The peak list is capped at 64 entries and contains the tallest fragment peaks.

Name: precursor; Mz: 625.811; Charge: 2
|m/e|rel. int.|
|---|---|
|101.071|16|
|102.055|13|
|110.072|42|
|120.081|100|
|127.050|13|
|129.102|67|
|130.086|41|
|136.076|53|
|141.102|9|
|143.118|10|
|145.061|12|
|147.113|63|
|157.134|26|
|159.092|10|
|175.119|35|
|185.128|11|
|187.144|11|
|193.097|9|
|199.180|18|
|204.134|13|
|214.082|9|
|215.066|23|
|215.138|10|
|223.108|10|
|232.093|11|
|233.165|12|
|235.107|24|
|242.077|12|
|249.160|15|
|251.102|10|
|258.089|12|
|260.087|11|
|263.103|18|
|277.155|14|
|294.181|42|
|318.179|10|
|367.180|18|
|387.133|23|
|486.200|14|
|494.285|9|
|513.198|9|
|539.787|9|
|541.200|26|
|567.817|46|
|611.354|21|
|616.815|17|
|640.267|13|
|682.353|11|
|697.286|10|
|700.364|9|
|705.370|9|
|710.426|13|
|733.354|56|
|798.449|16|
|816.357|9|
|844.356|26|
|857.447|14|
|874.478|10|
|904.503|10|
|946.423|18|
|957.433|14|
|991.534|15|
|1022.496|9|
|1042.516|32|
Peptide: [+57.0215]-DSSGHVGFIFK
P(correct): 55%
Lower-ranked matches: D[+57.0215]SSGHVGFIFK (35%)
Protein match: Syntenin-1 (Sdcbp, O08992)
Neutral mass: 1249.607 Da
Ion assignments under the best match:
ion	m/z
y1 +K	147.113
y2 +F	294.181
y5 +GFI	611.354
y6 +V	710.426
y8 +GH	904.503
y9 +S	991.534
y10(2+) +S	539.787
b2 +[+57.0215]-DS	260.087
b5 +SGH	541.200
b6 +V	640.267
b7 +G	697.286
b8 +F	844.356
b9 +I	957.433
y1-H2O	129.102
y1-NH3	130.086
y2-NH3	277.155
b2-H2O	242.077
a1	145.061
a2	232.093
a8	816.357
GFI internal	318.179
H immonium	110.072
F immonium	120.081

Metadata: Species in the dataset: Homo sapiens and Mus musculus. The sample: strain: 4T1 (breast cancer cell line); material: exosomes from cell culture supernatant; extract: sequential ultracentrifugation, tryptic digest. Enzyme: trypsin. Fragmentation = HCD.